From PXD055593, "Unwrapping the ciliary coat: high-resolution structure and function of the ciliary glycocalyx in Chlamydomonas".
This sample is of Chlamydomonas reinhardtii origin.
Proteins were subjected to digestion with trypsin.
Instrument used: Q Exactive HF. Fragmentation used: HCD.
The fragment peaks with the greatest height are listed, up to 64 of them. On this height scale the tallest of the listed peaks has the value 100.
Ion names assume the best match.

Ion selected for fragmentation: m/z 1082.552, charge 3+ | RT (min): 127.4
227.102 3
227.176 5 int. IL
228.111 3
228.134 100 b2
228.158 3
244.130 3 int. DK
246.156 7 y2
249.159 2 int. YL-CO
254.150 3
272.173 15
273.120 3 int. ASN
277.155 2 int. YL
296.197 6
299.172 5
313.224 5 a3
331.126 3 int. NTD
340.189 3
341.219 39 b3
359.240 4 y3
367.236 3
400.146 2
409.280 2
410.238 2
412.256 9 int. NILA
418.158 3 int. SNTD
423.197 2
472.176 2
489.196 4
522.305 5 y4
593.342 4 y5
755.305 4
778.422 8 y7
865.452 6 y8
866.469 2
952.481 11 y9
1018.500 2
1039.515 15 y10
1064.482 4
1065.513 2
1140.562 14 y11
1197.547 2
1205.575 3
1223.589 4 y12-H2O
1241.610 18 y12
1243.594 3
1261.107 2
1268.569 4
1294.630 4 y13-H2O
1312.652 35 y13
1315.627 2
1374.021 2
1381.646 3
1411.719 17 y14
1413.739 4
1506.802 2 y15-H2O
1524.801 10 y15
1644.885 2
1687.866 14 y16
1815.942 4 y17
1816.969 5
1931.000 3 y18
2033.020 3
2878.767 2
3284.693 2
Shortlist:
#1 INILASNTDSANTDKYLVATTSSSGQAYIAR, secure
Modified residues: none | Theoretical neutral mass: 3244.6212 Da | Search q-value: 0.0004 | Neutral mass: 3244.634 Da | Residues whose order the peaks leave open: I1-N2, L4-T13, G25-Q26, A30-R31